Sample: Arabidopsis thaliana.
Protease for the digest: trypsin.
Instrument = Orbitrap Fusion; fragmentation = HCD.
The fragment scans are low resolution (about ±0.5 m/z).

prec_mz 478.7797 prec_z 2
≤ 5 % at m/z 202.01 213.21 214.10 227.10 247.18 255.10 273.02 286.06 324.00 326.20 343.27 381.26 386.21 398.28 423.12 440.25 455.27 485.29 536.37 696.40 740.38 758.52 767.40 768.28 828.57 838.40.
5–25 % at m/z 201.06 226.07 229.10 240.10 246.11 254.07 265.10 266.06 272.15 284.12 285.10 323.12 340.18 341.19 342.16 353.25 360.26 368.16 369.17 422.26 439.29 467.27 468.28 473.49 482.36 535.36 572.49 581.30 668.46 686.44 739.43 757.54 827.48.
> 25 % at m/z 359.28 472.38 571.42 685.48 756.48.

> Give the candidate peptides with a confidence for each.
EAANVIIAR, probability 0.99

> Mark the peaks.
m/z 246.11: y2 +AR
m/z 359.28: y3 +I
m/z 472.38: y4 +I
m/z 571.42: y5 +V
m/z 685.48: y6 +N
m/z 756.48: y7 +A
m/z 827.48: y8 +A
m/z 201.06: b2 +EA
m/z 272.15: b3 +A
m/z 386.21: b4 +N
m/z 485.29: b5 +V
m/z 668.46: y6-NH3
m/z 739.43: y7-NH3
m/z 254.07: b3-H2O
m/z 368.16: b4-H2O
m/z 467.27: b5-H2O
m/z 581.30: b6-NH3
m/z 360.26: y3 M+1
m/z 473.49: y4 M+1
m/z 572.49: y5 M+1
m/z 686.44: y6 M+1
m/z 757.54: y7 M+1
m/z 828.57: y8 M+1

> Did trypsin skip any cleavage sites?
There are none.

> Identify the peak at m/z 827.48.
Ion: y8. m/z: 827.48. Corresponds to the last 8 residues (AANVIIAR), charge 1+.

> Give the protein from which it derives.
GDSL esterase/lipase At1g29670 (At1g29670, Q9C7N4), residues 333 to 341 (shared; other genes: 2).